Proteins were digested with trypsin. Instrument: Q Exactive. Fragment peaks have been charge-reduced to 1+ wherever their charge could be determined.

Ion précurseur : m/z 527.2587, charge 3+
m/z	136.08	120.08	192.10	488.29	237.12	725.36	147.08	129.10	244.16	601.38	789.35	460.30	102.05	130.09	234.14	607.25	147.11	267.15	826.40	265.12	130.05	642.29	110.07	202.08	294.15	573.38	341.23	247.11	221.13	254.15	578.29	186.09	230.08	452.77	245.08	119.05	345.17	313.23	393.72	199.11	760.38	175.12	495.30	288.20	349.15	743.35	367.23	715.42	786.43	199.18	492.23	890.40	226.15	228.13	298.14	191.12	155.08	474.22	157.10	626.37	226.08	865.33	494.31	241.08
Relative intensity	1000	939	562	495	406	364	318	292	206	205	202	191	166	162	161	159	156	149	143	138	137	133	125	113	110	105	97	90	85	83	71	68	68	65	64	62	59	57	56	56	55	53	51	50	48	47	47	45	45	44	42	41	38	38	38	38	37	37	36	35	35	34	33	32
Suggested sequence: RLAFLNEEDEESK (secure)
Calculated mass: 1578.7526 Da
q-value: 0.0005
Neutral mass: 1578.754 Da
Stretches of unproven order: R1-A3
Labelled peaks:
  102.05 imm(E)
  120.08 imm(F)
  129.10 y1-H2O
  130.09 y1-NH3
  147.11 y1
  234.14 y2
  313.23 a3
  341.23 b3
  345.17 y3-H2O
  460.30 a4
  474.22 y4-H2O
  488.29 b4
  492.23 y4
  573.38 a5
  601.38 b5
  607.25 y5
  715.42 b6
  865.33 y7